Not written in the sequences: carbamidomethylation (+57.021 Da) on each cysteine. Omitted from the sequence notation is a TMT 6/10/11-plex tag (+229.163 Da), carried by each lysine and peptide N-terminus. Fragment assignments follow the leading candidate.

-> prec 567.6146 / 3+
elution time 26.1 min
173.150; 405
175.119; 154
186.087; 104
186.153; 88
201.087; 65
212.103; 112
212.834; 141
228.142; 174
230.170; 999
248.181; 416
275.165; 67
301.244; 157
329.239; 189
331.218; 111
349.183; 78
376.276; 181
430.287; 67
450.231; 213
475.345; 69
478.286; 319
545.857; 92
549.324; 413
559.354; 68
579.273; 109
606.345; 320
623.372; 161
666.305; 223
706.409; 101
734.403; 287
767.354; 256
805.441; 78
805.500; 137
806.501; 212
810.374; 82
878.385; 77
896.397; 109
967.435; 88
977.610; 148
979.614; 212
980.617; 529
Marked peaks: y1 175.119, cleaved tag 230.170, b1 331.218, y3 349.183, y4 450.231, b2 478.286, b3 549.324, y5 579.273, b4 606.345, y6 666.305, a5 706.409, b5 734.403, y7 767.354, b6 805.441, y8-H2O 878.385, y8 896.397, y9 967.435
Proposed peptide: TFAGQAETSETSSR 0.99
Elemental formula: C67[13C]4H114N19[15N]O28
Explained intensity: 50%
Bond coverage: 12 of 13
Source protein: Uncharacterized protein (Synpcc7942_0843, Q31PZ5)
Position in protein: 111-124
Neutral mass: 1699.822 Da

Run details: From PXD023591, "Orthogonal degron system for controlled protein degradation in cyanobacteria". Biological source: Synechococcus elongatus PCC 7942 = FACHB-805. The sample: strain: PCC 7942; method: TMT labelling, nanoLC-MS/MS Q Exactive HF-X, HCD DDA; mixed conditions: uninduced, 2 h induced, 4 h induced degron system (3 replicates each). Digested with trypsin.